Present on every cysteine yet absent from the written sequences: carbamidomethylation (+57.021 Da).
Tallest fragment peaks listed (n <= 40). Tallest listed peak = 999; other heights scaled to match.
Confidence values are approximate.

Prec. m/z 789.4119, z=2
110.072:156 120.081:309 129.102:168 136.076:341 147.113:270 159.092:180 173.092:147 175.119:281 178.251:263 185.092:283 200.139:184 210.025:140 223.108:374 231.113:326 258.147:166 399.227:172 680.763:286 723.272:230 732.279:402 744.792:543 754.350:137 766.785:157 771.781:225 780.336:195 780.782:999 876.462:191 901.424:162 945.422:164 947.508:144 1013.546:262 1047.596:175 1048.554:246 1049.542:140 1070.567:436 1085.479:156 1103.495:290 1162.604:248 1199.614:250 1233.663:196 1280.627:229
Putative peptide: TATAADAQ(+0.98)EVIAFIR
Chance of being right: 0.55
Measured neutral mass: 1576.809 Da
Labelled peaks: 120.081 imm. F | 175.119 y1 | 1162.604 y10 | 1233.663 y11 | 1047.596 y9 | 173.092 b2

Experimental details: This one is from Moorella thermoacetica ATCC 39073. The sample: strain: ATCC 39073. Proteins were proteolysed with trypsin. Data were collected with HCD fragmentation on Orbitrap Fusion Lumos.